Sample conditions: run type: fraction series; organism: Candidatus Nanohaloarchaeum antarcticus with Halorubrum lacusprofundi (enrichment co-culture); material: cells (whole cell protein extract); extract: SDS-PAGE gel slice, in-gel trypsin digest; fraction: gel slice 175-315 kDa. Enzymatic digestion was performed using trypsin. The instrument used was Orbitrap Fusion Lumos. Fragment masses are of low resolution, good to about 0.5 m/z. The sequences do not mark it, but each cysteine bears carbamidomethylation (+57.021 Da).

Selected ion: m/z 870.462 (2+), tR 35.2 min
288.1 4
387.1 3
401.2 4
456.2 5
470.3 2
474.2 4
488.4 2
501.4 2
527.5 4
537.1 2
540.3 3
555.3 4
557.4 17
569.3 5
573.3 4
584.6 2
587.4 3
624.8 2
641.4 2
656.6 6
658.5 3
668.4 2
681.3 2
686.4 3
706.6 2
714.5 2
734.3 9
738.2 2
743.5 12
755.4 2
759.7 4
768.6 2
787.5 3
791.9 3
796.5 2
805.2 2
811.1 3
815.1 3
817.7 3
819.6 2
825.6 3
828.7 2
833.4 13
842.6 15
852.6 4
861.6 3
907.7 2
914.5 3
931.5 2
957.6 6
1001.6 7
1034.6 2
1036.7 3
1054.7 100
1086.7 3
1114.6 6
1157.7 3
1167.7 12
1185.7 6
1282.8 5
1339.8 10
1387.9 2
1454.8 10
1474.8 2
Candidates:
#1 VSVDGDLPDVSVPATLR, probability 0.99
Calculated mass: 1738.9101 Da | Intensity explained: 63% | Precursor neutral mass: 1738.909 Da | Residues whose order the peaks leave open: V1-V3, P13-T15, L16-R17
Peak identities: {"288.1": "y2", "557.4": "y5", "656.6": "y6", "743.5": "y7", "842.6": "y8", "957.6": "y9", "1054.7": "y10", "1167.7": "y11", "584.6": "y11²⁺", "1282.8": "y12", "1339.8": "y13", "1454.8": "y14", "401.2": "b4", "573.3": "b6", "686.4": "b7", "540.3": "y5-NH3", "825.6": "y8-NH3", "1036.7": "y10-H2O", "555.3": "b6-H2O", "668.4": "b7-H2O", "658.5": "a7", "755.4": "a8", "861.6": "precursor-H2O²⁺"}